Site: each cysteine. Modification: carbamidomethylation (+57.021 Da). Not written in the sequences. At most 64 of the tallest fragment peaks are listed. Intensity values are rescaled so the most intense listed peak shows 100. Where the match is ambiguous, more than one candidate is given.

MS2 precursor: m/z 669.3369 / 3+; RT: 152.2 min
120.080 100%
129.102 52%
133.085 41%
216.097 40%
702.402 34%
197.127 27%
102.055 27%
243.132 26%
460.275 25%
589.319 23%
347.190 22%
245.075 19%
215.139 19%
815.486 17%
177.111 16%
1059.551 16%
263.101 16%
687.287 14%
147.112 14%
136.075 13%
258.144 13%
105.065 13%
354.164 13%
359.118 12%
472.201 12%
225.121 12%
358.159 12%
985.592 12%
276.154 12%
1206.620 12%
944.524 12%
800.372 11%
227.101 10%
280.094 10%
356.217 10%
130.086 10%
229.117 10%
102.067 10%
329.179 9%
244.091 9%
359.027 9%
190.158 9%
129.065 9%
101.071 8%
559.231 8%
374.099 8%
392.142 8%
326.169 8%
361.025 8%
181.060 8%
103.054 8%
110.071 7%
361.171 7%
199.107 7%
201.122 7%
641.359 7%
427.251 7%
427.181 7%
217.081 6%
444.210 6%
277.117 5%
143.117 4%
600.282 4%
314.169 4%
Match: SQIDDQIFDELLELAEK
Probability correct: 99%
Modified residues: none
Theoretical neutral mass: 2004.9892 Da
Bonds covered: 15 of 16
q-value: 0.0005
Protein: Uncharacterized protein YlxR (ylxR, P32728)
Protein's organism: Bacillus subtilis
Observed mass: 2004.989 Da
Termini: one end was not made by the enzyme
Order not fixed by the main ion series: S1-Q2
Assignments: immonium Q = 101.071 | immonium E = 102.055 | immonium F = 120.080 | y1-H2O+ = 129.102 | y1-NH3+ = 130.086 | y1+ = 147.112 | int(ID-CO) = 201.122 | int(EL-CO) = 215.139 | b2+ = 216.097 | int(DE-CO) = 217.081 | int(EL-H2O) = 225.121 | int(ID) = 229.117 | int(EL) = 243.132 | int(DQ) = 244.091 | int(DE) = 245.075 | y2-H2O+ = 258.144 | int(FD) = 263.101 | y2+ = 276.154 | int(ELA) = 314.169 | b3+ = 329.179 | y3+ = 347.190 | int(ELL) = 356.217 | int(DEL) = 358.159 | int(DDQ) = 359.118 | int(FDE) = 392.142 | b4-NH3+ = 427.181 | int(LELA) = 427.251 | b4+ = 444.210 | y4+ = 460.275 | int(QIDD) = 472.201 | b5+ = 559.231 | y5+ = 589.319 | b6+ = 687.287 | y6+ = 702.402 | b7+ = 800.372 | y7+ = 815.486 | y8+ = 944.524 | y9+ = 1059.551 | y10+ = 1206.620

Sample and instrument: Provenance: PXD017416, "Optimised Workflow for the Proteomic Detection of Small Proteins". Source organism: Bacillus subtilis subsp. subtilis str. 168. Recorded for this sample: strain: 168 trp+; material: cells (intracellular proteins); extract: Lys-C digest; method: Q Exactive, HCD. Fragmented using HCD.